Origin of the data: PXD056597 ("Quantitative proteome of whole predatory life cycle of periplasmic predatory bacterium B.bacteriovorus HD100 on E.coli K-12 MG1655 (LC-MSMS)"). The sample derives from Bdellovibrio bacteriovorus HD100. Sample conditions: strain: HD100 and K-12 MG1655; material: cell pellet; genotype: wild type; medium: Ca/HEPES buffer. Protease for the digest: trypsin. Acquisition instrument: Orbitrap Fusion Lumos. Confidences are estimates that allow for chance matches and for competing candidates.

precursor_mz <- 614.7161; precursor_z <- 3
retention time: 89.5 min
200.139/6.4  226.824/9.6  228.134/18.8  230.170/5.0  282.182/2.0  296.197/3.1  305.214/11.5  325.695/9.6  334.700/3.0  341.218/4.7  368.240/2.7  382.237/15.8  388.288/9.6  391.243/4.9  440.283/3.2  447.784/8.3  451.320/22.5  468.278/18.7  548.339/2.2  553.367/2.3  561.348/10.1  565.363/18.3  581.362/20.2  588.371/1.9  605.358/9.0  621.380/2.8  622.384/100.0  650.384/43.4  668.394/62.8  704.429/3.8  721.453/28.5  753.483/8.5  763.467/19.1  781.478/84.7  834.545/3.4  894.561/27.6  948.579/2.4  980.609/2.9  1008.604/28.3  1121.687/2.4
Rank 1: (+304.21)-YISILNLVGNK(+304.21) [0.99]
Modifications: a TMTpro tag on the N-terminus and a TMTpro tag on K11 | Calculated mass: 1841.1272 Da | Precursor mass error: -0.4 ppm | Matched intensity: 86% | Backbone bonds with an ion: 10 of 10 | Protein: Cyclic nucleotide-binding domain-containing protein (Bd2098, Q6MLB6) | Location: 134-144 | Organism: Bdellovibrio bacteriovorus | Residues whose order the peaks leave open: none
Annotated peaks:
200.139/6.4(internal-LN-CO)  226.824/9.6(?)  228.134/18.8(internal-LN)  230.170/5.0(?)  282.182/2.0(?)  296.197/3.1(?)  305.214/11.5(tag ion)  325.695/9.6(?)  334.700/3.0(?)  341.218/4.7(internal-ILN)  368.240/2.7(?)  382.237/15.8(?)  388.288/9.6(?)  391.243/4.9(?)  440.283/3.2(a1)  447.784/8.3(?)  451.320/22.5(y1)  468.278/18.7(b1)  548.339/2.2(y2-NH3)  553.367/2.3(a2)  561.348/10.1(?)  565.363/18.3(y2)  581.362/20.2(b2)  588.371/1.9(?)  605.358/9.0(y3-NH3)  621.380/2.8(?)  622.384/100.0(y3)  650.384/43.4(b3-H2O)  668.394/62.8(b3)  704.429/3.8(y4-NH3)  721.453/28.5(y4)  753.483/8.5(a4)  763.467/19.1(b4-H2O)  781.478/84.7(b4)  834.545/3.4(y5)  894.561/27.6(b5)  948.579/2.4(y6)  980.609/2.9(a6)  1008.604/28.3(b6)  1121.687/2.4(b7)